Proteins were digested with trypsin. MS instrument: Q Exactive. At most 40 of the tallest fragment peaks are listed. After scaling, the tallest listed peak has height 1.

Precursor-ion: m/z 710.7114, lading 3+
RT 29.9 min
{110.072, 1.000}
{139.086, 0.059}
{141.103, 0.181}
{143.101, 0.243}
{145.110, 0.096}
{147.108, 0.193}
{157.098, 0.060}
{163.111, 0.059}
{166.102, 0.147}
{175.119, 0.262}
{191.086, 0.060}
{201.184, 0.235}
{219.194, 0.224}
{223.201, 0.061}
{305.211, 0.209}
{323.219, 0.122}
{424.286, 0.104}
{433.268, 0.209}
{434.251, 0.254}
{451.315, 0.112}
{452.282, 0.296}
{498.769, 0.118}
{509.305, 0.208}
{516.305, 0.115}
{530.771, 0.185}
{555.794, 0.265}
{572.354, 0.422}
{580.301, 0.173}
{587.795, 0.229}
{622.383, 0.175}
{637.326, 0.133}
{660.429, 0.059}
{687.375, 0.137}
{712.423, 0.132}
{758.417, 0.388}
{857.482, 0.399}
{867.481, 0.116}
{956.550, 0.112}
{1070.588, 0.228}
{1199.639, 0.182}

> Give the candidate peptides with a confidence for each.
1. [+304.2054]-GAM[+15.9949]LTHENVVADAAGVVR, probability 99%

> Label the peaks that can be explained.
110.072 (imm(H)), 157.098 (int(GV)), 175.119 (y1), 305.211 (intact tag), 433.268 (b2), 516.305 (b3-CH4SO), 530.771 (b7^2+), 572.354 (y6), 580.301 (b3), 587.795 (b8^2+), 637.326 (b9^2+), 687.375 (y7), 758.417 (y8), 857.482 (y9), 956.550 (y10), 1070.588 (y11), 1199.639 (y12)

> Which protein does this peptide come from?
Long-chain-fatty-acid--CoA ligase (A0A5J6BAJ3), residues 270 to 287.

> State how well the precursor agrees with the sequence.
Compared with the calculated m/z (710.7141), the error amounts to -3.9 ppm.